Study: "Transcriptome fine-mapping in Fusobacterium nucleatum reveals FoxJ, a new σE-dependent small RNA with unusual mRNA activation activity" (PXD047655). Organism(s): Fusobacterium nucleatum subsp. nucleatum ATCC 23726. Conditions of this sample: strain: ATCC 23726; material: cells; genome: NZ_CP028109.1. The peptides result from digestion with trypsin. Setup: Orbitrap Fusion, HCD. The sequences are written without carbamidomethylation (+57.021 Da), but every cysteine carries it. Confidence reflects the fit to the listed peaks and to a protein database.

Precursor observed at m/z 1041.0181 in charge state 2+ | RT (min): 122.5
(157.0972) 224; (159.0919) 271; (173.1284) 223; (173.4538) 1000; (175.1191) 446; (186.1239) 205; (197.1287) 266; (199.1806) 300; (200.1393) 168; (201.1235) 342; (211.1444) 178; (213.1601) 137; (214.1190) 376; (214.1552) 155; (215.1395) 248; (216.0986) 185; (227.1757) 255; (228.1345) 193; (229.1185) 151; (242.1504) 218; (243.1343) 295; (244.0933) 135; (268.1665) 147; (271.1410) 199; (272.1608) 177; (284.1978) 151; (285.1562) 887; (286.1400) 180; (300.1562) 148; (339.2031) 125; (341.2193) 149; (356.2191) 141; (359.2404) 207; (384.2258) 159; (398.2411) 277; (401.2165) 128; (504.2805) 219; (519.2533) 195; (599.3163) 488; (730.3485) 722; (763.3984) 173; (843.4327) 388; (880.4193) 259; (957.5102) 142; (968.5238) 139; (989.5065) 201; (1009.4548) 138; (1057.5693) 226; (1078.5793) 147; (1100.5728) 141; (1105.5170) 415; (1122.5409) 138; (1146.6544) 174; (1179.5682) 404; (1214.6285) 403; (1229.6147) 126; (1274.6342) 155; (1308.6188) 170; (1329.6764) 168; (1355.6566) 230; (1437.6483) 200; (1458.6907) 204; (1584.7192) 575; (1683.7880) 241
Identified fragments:
- b2, 157.0972
- y1, 175.1191
- b3, 285.1562
- internal-EGL, 300.1562
- internal-VQI, 341.2193
- b4, 398.2411
- y4, 504.2805
- y7, 880.4193
- y8, 1009.4548
- y9-NH3, 1105.5170
- y9, 1122.5409
- y10, 1179.5682
- y11, 1308.6188
- y12, 1437.6483
- y13, 1584.7192
- y14, 1683.7880
Call: GVQIVFEEGLENFDEISR - 0.99
Mods: none; Chemical formula: C92H141N23O32; Calculated monoisotopic mass: 2080.0113 Da; Precursor mass error: +5.0 ppm; Cleavages seen: 12 of 17; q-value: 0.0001; Precursor neutral mass: 2080.022 Da; Stretches of unproven order: G1-V2, N12-D14, E15-S17